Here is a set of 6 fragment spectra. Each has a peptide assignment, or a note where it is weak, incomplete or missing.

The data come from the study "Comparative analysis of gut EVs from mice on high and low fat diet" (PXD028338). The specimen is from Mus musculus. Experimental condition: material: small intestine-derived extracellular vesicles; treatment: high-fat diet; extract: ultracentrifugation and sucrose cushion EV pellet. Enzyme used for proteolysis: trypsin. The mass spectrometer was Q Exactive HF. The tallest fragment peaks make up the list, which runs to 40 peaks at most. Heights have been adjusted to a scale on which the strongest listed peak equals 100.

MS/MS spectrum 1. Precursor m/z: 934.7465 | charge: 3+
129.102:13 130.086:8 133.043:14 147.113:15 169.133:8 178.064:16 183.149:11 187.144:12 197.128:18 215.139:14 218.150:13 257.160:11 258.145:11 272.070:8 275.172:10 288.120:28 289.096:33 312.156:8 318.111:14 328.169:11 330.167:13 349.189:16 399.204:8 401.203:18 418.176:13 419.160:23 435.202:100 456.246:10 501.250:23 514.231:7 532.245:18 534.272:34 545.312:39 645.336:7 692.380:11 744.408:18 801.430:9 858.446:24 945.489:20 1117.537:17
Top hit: ITDAM[Oxidation]IC[Carbamidomethyl]AGGSGASSC[Carbamidomethyl]QGDSGGPLVC[Carbamidomethyl]QK with an M+2 precursor, strong, 90%
PTMs: oxidation on M5, carbamidomethylation on C7, carbamidomethylation on C16 and carbamidomethylation on C26 | Elemental formula: C109H182N34O44S4 | Calculated mass: 2799.1932 Da | Neutral mass: 2801.218 Da (M+2 peak)
Marked peaks: y3 (435.202); y4 (534.272); int C[Carbamidomethyl]Q (289.096); int TDA (288.120); y8 (858.446); int LVC[Carbamidomethyl]Q (501.250); y9 (945.489); y6 (744.408); b2-H2O (197.128); b4 (401.203); y11 (1117.537); y1 (147.113); b2 (215.139); immonium C(cam) (133.043); y3-NH3 (418.176); y1-H2O (129.102); b3 (330.167); a2 (187.144); y2-H2O (257.160); y2-NH3 (258.145); y2 (275.172); y7 (801.430); y1-NH3 (130.086); b3-H2O (312.156)

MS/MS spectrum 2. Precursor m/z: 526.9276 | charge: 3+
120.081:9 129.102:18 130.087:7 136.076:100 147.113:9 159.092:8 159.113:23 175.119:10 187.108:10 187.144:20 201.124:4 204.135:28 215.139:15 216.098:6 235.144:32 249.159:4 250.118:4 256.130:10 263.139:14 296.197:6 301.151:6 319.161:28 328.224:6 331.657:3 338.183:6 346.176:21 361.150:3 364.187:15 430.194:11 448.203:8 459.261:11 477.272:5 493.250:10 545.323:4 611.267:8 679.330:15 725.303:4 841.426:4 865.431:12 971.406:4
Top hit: YVTLIYTNYEN[Deamidated]GK, very strong, 99%
PTMs: deamidation on N11 | Elemental formula: C73H107N15O24 | Calculated mass: 1577.7613 Da | Neutral mass: 1577.761 Da
Marked peaks: immonium Y (136.076); a2 (235.144); y2 (204.135); y3 (319.161); b3-H2O (346.176); int TL-CO (187.144); y1-H2O (129.102); int TL (215.139); b3 (364.187); b2 (263.139); b4-H2O (459.261); y4-H2O (430.194); y2-NH3 (187.108); y1 (147.113); y5 (611.267); y4 (448.203); y1-NH3 (130.087); y3-H2O (301.151); int TN (216.098); int TLI (328.224); b4 (477.272); int VT (201.124); y8-H2O (971.406); y6 (725.303)

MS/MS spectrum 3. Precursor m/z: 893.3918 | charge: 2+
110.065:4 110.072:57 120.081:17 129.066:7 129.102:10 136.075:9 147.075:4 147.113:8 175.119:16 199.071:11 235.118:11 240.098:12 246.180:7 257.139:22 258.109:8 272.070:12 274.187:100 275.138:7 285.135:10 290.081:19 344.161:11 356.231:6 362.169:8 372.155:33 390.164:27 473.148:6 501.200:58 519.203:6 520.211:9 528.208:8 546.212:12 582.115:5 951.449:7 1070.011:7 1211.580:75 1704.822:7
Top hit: EC[Carbamidomethyl]FHPYSTC[Carbamidomethyl]ITDVR with an M+1 precursor, strong, 90%
PTMs: carbamidomethylation on C2 and carbamidomethylation on C9 | Elemental formula: C76H113N21O25S2 | Calculated mass: 1783.7658 Da | Neutral mass: 1784.769 Da (M+1 peak)
Marked peaks: y2 (274.187); y10 (1211.580); immonium H (110.072); int FH-CO (257.139); b2 (290.081); immonium F (120.081); y1 (175.119); b2-H2O (272.070); int HP (235.118); int FH (285.135); immonium Y (136.075); y8 (951.449)

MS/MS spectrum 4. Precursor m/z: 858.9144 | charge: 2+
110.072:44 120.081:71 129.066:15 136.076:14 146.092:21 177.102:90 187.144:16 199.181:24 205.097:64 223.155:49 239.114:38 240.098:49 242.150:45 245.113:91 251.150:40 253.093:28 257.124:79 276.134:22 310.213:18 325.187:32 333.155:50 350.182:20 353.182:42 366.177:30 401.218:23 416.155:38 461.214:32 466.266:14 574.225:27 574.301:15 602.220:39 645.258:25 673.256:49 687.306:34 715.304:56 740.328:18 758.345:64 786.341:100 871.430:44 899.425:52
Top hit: GFQQILAGEYDHLPE, weak, 55%
Neutral mass: 1715.814 Da
Marked peaks: y2 (245.113); a2 (177.102); immonium F (120.081); b2 (205.097); b3 (333.155); int LAG (242.150); immonium H (110.072); int YDH (416.155); b4 (461.214); int DHL (366.177); b5 (574.301); immonium Y (136.076)

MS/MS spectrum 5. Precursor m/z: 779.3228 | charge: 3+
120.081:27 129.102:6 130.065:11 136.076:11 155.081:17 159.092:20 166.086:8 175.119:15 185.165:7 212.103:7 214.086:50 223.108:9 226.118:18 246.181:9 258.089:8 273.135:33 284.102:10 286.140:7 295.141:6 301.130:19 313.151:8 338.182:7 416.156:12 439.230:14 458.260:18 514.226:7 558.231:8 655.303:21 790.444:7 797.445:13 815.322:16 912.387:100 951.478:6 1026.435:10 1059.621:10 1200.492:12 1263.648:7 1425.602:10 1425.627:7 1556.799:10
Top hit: NWDAAFGM[Oxidation]PGASSNPC[Carbamidomethyl]SETYR with an M+2 precursor, very strong, 98%
PTMs: oxidation on M8 and carbamidomethylation on C16 | Elemental formula: C98H140N28O35S2 | Calculated mass: 2332.9477 Da | Neutral mass: 2334.947 Da (M+2 peak)
Marked peaks: y7 (912.387); a2 (273.135); immonium F (120.081); y5 (655.303); immonium W (159.092); b2 (301.130); int PGA (226.118); int PG (155.081); y1 (175.119); y3 (439.230); y10 (1200.492); b3 (416.156); immonium Y (136.076); b2-NH3 (284.102); y13 (1425.602); y8 (1026.435); b5 (558.231); int PGAS (313.151); int PC[Carbamidomethyl] (258.089); int PGASSN (514.226); int NP (212.103); y2 (338.182)

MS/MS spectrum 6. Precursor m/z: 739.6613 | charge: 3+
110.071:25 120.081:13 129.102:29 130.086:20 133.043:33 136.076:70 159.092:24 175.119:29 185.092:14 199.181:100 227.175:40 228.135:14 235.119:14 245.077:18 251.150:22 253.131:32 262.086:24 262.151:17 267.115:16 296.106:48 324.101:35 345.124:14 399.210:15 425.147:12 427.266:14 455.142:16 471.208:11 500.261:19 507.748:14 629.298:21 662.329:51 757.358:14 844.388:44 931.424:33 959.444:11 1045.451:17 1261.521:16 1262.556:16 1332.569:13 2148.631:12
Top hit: LLTTC[Carbamidomethyl]YMASENSSQETHSR with an M+2 precursor, strong, 90%
PTMs: carbamidomethylation on C5 | Elemental formula: C89H143N27O35S2 | Calculated mass: 2213.9681 Da | Neutral mass: 2215.962 Da (M+2 peak)
Marked peaks: a2 (199.181); immonium Y (136.076); int C[Carbamidomethyl]Y-CO (296.106); y7 (844.388); b2 (227.175); int C[Carbamidomethyl]Y (324.101); immonium C(cam) (133.043); y8 (931.424); y1 (175.119); immonium H (110.071); int TC[Carbamidomethyl] (262.086); y5 (629.298); y4 (500.261); y2 (262.151); y9 (1045.451); int C[Carbamidomethyl]YM (455.142); y11 (1261.521); y3 (399.210); y6 (757.358); y12 (1332.569); int TC[Carbamidomethyl]Y (425.147)